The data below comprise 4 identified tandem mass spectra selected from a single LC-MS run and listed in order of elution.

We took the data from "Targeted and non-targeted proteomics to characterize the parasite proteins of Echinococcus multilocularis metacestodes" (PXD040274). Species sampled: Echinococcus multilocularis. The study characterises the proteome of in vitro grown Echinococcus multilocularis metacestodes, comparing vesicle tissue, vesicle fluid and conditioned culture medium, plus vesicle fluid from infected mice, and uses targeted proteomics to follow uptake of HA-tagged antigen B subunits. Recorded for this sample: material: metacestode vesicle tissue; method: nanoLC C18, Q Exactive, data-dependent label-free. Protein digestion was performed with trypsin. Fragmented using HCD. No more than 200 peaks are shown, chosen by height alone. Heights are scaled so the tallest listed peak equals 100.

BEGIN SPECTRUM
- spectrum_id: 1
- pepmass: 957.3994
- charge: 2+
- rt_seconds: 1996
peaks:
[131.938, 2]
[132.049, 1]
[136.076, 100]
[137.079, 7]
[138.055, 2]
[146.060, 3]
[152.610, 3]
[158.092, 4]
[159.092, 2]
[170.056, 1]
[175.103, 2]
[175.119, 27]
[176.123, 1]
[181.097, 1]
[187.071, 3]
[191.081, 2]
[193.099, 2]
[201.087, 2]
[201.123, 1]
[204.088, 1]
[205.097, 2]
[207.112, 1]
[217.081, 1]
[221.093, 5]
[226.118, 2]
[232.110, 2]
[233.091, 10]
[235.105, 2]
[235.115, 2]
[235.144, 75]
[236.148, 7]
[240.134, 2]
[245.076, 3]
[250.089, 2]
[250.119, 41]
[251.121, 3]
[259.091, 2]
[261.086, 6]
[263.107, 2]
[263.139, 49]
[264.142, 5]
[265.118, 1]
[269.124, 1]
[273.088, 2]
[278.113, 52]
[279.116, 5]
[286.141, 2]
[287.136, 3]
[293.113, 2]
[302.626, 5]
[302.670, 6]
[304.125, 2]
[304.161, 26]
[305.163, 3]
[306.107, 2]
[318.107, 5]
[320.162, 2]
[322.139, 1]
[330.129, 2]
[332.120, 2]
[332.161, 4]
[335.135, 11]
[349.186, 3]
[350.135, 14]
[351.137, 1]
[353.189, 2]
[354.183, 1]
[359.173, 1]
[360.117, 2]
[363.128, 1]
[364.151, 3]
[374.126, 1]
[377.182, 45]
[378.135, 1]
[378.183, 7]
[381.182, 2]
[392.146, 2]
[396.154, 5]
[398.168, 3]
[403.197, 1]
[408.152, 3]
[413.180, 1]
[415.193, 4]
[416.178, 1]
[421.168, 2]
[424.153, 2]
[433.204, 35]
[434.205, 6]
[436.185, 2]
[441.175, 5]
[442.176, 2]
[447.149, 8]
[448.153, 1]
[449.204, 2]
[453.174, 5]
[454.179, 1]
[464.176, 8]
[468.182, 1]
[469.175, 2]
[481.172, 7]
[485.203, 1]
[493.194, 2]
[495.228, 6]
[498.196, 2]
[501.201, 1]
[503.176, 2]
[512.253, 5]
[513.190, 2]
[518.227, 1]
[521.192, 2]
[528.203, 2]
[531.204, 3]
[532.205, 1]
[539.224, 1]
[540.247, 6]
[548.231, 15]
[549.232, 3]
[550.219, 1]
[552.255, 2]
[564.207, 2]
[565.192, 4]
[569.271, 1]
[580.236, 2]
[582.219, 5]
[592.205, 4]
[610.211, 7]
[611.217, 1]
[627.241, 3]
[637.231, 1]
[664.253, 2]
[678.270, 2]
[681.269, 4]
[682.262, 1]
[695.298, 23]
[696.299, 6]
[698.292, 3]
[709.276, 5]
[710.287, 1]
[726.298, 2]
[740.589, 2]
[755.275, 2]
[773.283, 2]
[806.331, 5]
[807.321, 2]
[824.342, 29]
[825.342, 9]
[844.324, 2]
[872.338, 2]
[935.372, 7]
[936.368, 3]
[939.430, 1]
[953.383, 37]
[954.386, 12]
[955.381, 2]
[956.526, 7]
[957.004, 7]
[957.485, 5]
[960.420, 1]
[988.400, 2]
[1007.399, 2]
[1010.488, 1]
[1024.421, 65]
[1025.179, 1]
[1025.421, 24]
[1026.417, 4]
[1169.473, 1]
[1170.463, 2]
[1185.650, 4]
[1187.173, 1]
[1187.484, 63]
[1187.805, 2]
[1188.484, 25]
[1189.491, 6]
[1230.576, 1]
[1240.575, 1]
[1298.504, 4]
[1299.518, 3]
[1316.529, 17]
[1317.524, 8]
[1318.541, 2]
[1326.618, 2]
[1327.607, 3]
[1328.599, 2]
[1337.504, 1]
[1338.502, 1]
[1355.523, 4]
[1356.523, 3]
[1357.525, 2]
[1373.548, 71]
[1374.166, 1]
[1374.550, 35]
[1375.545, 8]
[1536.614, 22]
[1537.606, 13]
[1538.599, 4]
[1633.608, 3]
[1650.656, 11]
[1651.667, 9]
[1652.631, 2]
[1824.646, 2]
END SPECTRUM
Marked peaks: 175.12 y1; 304.16 y2; 433.20 y3; 548.23 y4; 695.30 y5; 824.34 y6; 953.38 y7; 1024.42 y8; 1187.48 y9; 1316.53 y10; 1373.55 y11; 1536.61 y12; 1650.66 y13; 263.14 b2; 377.18 b3; 540.25 b4; 158.09 y1-NH3; 287.14 y2-NH3; 415.19 y3-H2O; 416.18 y3-NH3; 531.20 y4-NH3; 678.27 y5-NH3; 806.33 y6-H2O; 807.32 y6-NH3; 935.37 y7-H2O; 1007.40 y8-NH3; 1169.47 y9-H2O; 1170.46 y9-NH3; 359.17 b3-H2O; 580.24 b5-NH3; 709.28 b6-NH3; 872.34 b7-NH3; 235.14 a2; 349.19 a3; 512.25 a4; 187.07 int GE; 193.10 int YG-CO; 201.09 int AE; 207.11 int YA-CO; 217.08 int DE-CO; 221.09 int YG; 235.11 int YA; 245.08 int DE; 250.12 int YN-CO; 259.09 int EE; 265.12 int EY-CO; 278.11 int YN; 293.11 int EY; 330.13 int AEE; 335.14 int NYG; 350.14 int YGE; 364.15 int EYA; 392.15 int EFD; 421.17 int GEYA; 441.18 int YNY; 464.18 int NYGE; 493.19 int EYAE; 498.20 int YNYG; 521.19 int EEFD; 136.08 Imm-Y; 137.08 Imm-Y M+1; 176.12 y1 M+1; 236.15 a2 M+1; 251.12 int YN-CO M+1; 264.14 b2 M+1; 279.12 int YN M+1; 305.16 y2 M+1; 351.14 int YGE M+1; 378.18 b3 M+1; 434.21 y3 M+1; 442.18 int YNY M+1; 532.21 y4-NH3 M+1; 549.23 y4 M+1; 696.30 y5 M+1; 825.34 y6 M+1; 936.37 y7-H2O M+1; 954.39 y7 M+1; 1025.42 y8 M+1; 1026.42 y8 M+2; 1188.48 y9 M+1; 1189.49 y9 M+2; 1317.52 y10 M+1; 1374.55 y11 M+1; 1375.55 y11 M+2; 1537.61 y12 M+1; 1538.60 y12 M+2; 1651.67 y13 M+1
Suggested sequence: VYNYGEYAEEFDEER as its M+1 isotope
Probability correct: 99%

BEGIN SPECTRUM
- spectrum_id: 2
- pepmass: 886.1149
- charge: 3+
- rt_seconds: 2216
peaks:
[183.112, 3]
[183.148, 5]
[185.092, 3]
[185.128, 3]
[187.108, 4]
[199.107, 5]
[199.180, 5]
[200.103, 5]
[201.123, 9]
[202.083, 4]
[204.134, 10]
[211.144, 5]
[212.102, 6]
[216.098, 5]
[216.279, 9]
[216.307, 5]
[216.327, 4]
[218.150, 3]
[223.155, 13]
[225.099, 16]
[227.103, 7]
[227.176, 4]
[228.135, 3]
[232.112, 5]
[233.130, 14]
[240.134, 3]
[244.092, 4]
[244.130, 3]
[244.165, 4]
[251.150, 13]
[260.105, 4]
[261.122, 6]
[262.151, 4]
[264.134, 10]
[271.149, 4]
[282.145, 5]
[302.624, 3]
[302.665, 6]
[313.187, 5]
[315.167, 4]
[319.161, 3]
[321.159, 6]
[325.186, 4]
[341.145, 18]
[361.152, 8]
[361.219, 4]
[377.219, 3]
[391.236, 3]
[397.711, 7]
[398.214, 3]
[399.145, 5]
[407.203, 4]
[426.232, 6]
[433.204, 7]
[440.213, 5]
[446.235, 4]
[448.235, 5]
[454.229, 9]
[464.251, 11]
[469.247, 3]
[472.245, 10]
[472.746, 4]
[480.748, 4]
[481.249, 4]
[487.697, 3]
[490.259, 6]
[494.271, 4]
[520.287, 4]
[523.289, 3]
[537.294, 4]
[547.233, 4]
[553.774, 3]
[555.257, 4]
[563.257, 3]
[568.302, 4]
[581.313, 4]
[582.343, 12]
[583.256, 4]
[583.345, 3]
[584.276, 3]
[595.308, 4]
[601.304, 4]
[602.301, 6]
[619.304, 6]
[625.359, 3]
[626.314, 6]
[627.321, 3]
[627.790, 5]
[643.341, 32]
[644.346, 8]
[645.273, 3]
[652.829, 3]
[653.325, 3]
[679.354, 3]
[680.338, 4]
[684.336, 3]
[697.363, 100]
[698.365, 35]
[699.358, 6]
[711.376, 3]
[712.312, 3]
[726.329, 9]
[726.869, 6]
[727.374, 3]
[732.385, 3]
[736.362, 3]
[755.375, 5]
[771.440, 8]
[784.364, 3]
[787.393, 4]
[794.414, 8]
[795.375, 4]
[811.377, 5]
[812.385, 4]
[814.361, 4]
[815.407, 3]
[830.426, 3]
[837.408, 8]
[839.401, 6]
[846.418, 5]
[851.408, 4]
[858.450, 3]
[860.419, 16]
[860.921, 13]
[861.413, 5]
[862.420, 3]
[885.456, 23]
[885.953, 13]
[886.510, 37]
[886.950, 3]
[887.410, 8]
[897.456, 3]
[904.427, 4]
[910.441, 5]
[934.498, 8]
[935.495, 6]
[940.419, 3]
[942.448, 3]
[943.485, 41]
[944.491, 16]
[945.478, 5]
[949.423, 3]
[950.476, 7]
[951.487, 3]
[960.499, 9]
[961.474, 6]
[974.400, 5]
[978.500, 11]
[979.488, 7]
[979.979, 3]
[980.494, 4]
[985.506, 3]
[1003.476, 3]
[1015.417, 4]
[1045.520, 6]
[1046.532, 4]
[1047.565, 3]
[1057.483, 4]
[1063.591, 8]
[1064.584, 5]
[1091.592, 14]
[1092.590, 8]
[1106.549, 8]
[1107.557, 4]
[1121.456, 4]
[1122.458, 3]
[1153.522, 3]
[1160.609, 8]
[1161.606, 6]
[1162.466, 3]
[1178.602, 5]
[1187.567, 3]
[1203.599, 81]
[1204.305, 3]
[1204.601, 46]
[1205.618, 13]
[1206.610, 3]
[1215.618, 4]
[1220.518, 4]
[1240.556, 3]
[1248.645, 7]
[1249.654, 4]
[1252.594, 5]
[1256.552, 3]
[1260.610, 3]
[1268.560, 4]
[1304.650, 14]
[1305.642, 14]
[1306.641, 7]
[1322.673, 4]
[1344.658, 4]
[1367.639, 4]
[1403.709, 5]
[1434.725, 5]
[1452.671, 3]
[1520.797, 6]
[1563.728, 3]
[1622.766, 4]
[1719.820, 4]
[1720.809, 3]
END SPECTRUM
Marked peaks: 262.15 y2; 361.22 y3; 490.26 y4; 619.30 y5; 732.39 y6; 943.49 y8; 472.25 y8 2+; 1106.55 y9; 553.77 y9 2+; 1203.60 y10; 602.30 y10 2+; 1304.65 y11; 652.83 y11 2+; 1403.71 y12; 1563.73 y13; 979.49 y17 2+; 271.15 b2; 469.25 b4; 582.34 b5; 697.36 b6; 794.41 b7; 397.71 b7 2+; 446.24 b8 2+; 978.50 b9; 1091.59 b10; 626.31 b11 2+; 679.35 b6-H2O; 680.34 b6-NH3; 960.50 b9-H2O; 961.47 b9-NH3; 480.75 b9-H2O 2+; 537.29 b10-H2O 2+; 1063.59 a10; 183.11 int SI-H2O; 185.09 int PS; 187.11 int VS; 199.11 int PT; 201.12 int SI; 212.10 int NP; 228.14 int NL; 232.11 int C[Carbamidomethyl]V-CO; 233.13 int PY-CO; 260.11 int C[Carbamidomethyl]V; 261.12 int PY; 264.13 int PPS-H2O; 282.15 int PPS; 325.19 int PNL; 361.15 int SIC[Carbamidomethyl]; 426.23 int NPTI; 454.23 int PNLE; 555.26 int PPSIC[Carbamidomethyl]; 398.21 b7 2+ M+1; 472.75 y8 2+ M+1; 481.25 b9-H2O 2+ M+1; 583.35 b5 M+1; 653.33 y11 2+ M+1; 698.37 b6 M+1; 944.49 y8 M+1; 1092.59 b10 M+1; 1107.56 y9 M+1; 1204.60 y10 M+1; 1305.64 y11 M+1; 1306.64 y11 M+2
Suggested sequence: RNPTIDPPSIC[Carbamidomethyl]VTPYPNLEEVSR as its M+2 isotope
Probability correct: 99%

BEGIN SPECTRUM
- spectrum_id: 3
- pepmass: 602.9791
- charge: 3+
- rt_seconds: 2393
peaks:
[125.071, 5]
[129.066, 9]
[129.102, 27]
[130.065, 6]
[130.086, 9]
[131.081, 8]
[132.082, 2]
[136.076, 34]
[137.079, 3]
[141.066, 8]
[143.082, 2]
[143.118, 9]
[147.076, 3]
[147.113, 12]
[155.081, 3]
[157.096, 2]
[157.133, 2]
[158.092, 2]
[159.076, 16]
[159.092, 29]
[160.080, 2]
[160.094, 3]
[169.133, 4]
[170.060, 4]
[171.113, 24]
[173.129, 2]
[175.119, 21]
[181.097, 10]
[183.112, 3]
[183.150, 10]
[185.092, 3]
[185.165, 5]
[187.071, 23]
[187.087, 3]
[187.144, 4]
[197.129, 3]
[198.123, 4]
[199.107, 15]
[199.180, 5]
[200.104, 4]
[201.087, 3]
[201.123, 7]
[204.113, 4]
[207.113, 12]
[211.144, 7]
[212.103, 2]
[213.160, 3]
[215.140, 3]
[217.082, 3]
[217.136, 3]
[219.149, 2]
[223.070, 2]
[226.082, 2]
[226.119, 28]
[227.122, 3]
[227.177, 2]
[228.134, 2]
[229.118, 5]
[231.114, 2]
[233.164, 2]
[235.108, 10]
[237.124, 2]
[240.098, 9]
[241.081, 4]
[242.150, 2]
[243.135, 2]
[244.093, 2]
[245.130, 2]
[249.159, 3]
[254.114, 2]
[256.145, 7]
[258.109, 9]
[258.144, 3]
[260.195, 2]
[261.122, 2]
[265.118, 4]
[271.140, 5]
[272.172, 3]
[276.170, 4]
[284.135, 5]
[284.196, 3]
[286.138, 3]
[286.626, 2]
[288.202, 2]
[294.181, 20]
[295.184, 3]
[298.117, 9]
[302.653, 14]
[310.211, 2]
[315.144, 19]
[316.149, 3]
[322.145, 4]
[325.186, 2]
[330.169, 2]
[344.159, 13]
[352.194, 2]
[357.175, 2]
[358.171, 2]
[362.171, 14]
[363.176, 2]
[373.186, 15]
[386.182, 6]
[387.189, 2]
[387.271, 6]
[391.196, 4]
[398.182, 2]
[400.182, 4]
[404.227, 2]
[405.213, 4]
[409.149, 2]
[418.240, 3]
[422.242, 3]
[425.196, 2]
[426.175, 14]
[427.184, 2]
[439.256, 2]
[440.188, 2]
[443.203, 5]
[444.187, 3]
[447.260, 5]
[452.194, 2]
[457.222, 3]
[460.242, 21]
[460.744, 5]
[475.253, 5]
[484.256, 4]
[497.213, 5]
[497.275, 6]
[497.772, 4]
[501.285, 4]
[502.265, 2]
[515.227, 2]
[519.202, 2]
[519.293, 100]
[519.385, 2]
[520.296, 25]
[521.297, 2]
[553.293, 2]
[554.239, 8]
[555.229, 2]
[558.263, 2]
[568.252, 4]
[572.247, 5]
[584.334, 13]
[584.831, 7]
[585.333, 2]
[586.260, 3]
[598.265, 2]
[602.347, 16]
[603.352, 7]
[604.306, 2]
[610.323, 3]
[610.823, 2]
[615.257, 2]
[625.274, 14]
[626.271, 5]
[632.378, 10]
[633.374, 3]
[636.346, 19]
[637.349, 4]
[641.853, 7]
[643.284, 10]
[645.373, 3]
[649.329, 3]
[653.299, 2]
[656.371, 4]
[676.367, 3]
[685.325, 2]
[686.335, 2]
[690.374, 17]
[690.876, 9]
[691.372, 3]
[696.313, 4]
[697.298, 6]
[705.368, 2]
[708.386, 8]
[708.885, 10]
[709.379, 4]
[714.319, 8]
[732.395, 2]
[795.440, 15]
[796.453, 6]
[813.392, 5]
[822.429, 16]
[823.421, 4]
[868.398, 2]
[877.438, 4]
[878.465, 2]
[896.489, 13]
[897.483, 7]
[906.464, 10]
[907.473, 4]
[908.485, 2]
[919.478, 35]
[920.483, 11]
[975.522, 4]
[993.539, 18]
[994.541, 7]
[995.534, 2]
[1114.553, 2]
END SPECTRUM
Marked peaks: 147.11 y1; 294.18 y2; 422.24 y3; 519.29 y4; 632.38 y5; 795.44 y6; 896.49 y7; 993.54 y8; 497.28 y8 2+; 258.11 b2; 444.19 b3; 572.25 b4; 643.28 b5; 714.32 b6; 813.39 b7; 129.10 y1-H2O; 130.09 y1-NH3; 276.17 y2-H2O; 404.23 y3-H2O; 405.21 y3-NH3; 501.29 y4-H2O; 502.27 y4-NH3; 975.52 y8-H2O; 240.10 b2-H2O; 241.08 b2-NH3; 426.18 b3-H2O; 554.24 b4-H2O; 625.27 b5-H2O; 696.31 b6-H2O; 697.30 b6-NH3; 242.15 int AAV; 271.14 int QAA; 344.16 int PTY-H2O; 362.17 int PTY; 373.19 int PQF; 386.18 int WQA; 443.20 int QWQ; 457.22 int WQAA; 475.25 int PTYI; 136.08 Imm-Y; 159.09 Imm-W; 137.08 Imm-Y M+1; 160.09 Imm-W M+1; 295.18 y2 M+1; 363.18 int PTY M+1; 387.19 int WQA M+1; 497.77 y8 2+ M+1; 520.30 y4 M+1; 521.30 y4 M+2; 994.54 y8 M+1
Suggested sequence: EQWQAAVPTYIPQFK as its M+1 isotope
Probability correct: 99%

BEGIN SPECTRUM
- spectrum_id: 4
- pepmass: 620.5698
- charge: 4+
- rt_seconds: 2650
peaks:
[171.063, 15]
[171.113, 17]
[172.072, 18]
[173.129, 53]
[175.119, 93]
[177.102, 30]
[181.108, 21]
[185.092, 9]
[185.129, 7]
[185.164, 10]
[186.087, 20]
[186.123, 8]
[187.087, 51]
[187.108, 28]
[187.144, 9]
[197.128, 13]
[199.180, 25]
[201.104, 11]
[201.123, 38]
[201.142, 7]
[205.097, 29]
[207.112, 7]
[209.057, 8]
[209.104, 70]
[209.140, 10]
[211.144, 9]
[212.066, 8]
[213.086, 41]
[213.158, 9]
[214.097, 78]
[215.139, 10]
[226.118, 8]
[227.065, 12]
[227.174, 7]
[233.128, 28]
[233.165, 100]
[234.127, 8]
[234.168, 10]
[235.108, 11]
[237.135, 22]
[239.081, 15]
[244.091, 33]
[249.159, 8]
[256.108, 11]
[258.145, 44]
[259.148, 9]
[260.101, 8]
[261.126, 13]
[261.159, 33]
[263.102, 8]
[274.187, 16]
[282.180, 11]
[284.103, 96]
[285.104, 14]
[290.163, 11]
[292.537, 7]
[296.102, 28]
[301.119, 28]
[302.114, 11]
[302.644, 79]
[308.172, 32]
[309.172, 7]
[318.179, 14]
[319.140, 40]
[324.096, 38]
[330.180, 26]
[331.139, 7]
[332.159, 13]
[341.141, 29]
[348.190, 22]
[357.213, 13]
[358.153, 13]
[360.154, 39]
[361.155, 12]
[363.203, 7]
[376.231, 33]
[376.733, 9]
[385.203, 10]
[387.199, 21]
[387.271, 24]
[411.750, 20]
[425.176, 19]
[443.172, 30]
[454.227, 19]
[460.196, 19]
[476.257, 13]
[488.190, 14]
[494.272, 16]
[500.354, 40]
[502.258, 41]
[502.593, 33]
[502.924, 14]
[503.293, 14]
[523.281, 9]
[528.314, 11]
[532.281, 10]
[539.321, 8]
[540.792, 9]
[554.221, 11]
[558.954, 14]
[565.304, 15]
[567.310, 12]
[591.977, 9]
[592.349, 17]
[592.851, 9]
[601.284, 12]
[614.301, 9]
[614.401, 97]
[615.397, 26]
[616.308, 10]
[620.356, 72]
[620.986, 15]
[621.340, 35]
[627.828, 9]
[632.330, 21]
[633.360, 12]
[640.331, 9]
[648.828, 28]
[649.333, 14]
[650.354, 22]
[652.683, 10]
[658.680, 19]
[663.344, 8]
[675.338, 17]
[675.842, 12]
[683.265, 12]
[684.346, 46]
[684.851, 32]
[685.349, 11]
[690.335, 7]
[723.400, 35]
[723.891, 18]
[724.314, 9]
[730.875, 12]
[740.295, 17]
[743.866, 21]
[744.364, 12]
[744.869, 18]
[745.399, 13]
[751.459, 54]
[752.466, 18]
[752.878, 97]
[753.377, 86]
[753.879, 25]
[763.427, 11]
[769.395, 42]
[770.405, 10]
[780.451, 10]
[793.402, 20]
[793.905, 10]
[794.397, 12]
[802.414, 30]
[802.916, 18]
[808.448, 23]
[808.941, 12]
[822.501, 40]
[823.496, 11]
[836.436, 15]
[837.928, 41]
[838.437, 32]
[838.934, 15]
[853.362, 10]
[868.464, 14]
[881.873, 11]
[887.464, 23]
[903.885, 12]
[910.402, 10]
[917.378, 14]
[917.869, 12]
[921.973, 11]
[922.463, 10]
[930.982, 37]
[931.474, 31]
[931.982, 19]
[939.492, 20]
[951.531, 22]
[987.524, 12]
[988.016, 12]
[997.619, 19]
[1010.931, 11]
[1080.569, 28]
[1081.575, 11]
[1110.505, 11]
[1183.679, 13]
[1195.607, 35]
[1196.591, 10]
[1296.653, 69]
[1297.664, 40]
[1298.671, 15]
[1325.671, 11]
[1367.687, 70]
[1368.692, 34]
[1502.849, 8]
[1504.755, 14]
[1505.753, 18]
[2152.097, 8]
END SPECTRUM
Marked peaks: 175.12 y1; 274.19 y2; 387.27 y3; 500.35 y4; 614.40 y5; 751.46 y6; 376.23 y6 2+; 822.50 y7; 411.75 y7 2+; 951.53 y8; 1080.57 y9; 540.79 y9 2+; 1195.61 y10; 1296.65 y11; 648.83 y11 2+; 1367.69 y12; 684.35 y12 2+; 1504.76 y13; 752.88 y13 2+; 502.26 y13 3+; 802.41 y14 2+; 837.93 y15 2+; 558.95 y15 3+; 887.46 y16 2+; 591.98 y16 3+; 930.98 y17 2+; 987.52 y18 2+; 658.68 y18 3+; 358.15 b3; 532.28 y9-NH3 2+; 675.34 y12-H2O 2+; 743.87 y13-H2O 2+; 793.40 y14-H2O 2+; 921.97 y17-H2O 2+; 922.46 y17-NH3 2+; 284.10 b2-NH3; 488.19 b4-NH3; 601.28 b5-NH3; 171.11 int VA; 172.07 int NG; 173.13 int IS-CO; 177.10 int GF-CO; 181.11 int HA-CO; 185.16 int LV-CO; 187.11 int SV; 199.18 int LL-CO; 201.12 int IS; 205.10 int GF; 209.10 int HA; 209.14 int VH-CO; 213.16 int LV; 227.17 int LL; 233.17 int FI-CO; 237.14 int VH; 258.15 int SVA; 261.16 int FI; 308.17 int AVH; 318.18 int GFI; 319.14 int NGF; 330.18 int FIS-H2O; 348.19 int FIS; 357.21 int SVAV; 425.18 int HATD; 234.17 int FI-CO M+1; 259.15 int SVA M+1; 285.10 b2-NH3 M+1; 309.17 int AVH M+1; 376.73 y6 2+ M+1; 502.59 y13 3+ M+1; 502.92 y13 3+ M+2; 649.33 y11 2+ M+1; 675.84 y12-H2O 2+ M+1; 684.85 y12 2+ M+1; 685.35 y12 2+ M+2; 744.36 y13-H2O 2+ M+1; 744.87 y13-H2O 2+ M+2; 752.47 y6 M+1; 753.38 y13 2+ M+1; 753.88 y13 2+ M+2; 793.91 y14-H2O 2+ M+1; 802.92 y14 2+ M+1; 1081.58 y9 M+1; 1297.66 y11 M+1; 1298.67 y11 M+2; 1368.69 y12 M+1; 1505.75 y13 M+1
Suggested sequence: WNGFISVAVHATDEEAHNLLVR as its M+1 isotope
Probability correct: 99%